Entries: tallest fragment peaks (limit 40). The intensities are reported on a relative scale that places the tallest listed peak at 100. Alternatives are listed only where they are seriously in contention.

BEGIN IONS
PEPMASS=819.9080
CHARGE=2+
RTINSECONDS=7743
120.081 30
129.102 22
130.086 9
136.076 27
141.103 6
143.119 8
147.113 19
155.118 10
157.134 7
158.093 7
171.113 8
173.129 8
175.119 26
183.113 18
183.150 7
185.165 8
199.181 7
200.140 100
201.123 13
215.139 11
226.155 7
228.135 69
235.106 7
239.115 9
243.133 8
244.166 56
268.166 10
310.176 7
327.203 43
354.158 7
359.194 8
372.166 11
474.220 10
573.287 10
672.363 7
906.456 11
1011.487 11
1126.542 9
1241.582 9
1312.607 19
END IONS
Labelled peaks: 147.113 [y1 +K] | 244.166 [y2 +P] | 359.194 [y3 +D] | 474.220 [y4 +D] | 573.287 [y5 +V] | 672.363 [y6 +V] | 906.456 [y8 +SF] | 1126.542 [y10 +GY] | 1312.607 [y12 +AD] | 228.135 [b2 +NL] | 327.203 [b3 +V] | 129.102 [y1-H2O] | 130.086 [y1-NH3] | 226.155 [y2-H2O] | 310.176 [b3-NH3] | 200.140 [a2] | 143.119 [int. VA-CO] | 171.113 [int. VA] | 235.106 [int. SF] | 120.081 [imm(F)] | 136.076 [imm(Y)]
Hits:
1) NLVADGYSFVVDDPK [confident]
Modified residues: none; Chemical formula: C74H111N17O25; Bond coverage: 10 of 14; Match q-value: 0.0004; Order not fixed by the main ion series: N1-L2, A4-D5, G6-Y7, S8-F9

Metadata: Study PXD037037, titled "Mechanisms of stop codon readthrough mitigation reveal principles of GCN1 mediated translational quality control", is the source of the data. Species listed for the study: Caenorhabditis elegans and Homo sapiens. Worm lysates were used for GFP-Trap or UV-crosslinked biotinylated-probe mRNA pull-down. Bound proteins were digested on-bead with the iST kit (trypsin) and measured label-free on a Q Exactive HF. Proteins were digested with trypsin. Measured on Q Exactive HF (HCD).